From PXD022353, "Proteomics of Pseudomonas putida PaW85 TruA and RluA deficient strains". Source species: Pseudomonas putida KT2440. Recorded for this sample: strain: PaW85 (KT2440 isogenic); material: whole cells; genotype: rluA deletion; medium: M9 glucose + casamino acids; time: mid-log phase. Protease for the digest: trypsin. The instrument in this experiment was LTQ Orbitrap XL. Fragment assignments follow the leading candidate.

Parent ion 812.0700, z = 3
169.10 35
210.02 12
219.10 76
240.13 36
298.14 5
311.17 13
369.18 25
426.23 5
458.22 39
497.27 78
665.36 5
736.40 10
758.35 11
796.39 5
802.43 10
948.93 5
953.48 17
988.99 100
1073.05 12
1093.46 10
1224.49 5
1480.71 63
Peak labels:
m/z 219.10: y2+ +AE
m/z 458.22: y5+ +PAA
m/z 802.43: b8+
m/z 1480.71: b14+
m/z 953.48: b18++
m/z 988.99: b19++ +A
m/z 1073.05: b21++ +PA
m/z 796.39: b15-NH3++
m/z 169.10: internal-PA
m/z 240.13: internal-APA
m/z 298.14: internal-PAE
m/z 311.17: internal-APAA
m/z 369.18: internal-PAEA
m/z 426.23: internal-KPAE
Call: ATVTDKSVSYEEAVKPAEAPAAAE
Chance of being right: 0.90
Alternative assignments: nothing close
Modifications: none
Formula: C105H168N26O40
Calculated mass: 2433.1911 Da
Backbone bonds with an ion: 6 of 23
Observed mass: 2433.188 Da
Order not fixed by the main ion series: A1-V8, S9-V14, K15-E18, P20-A21, A23-E24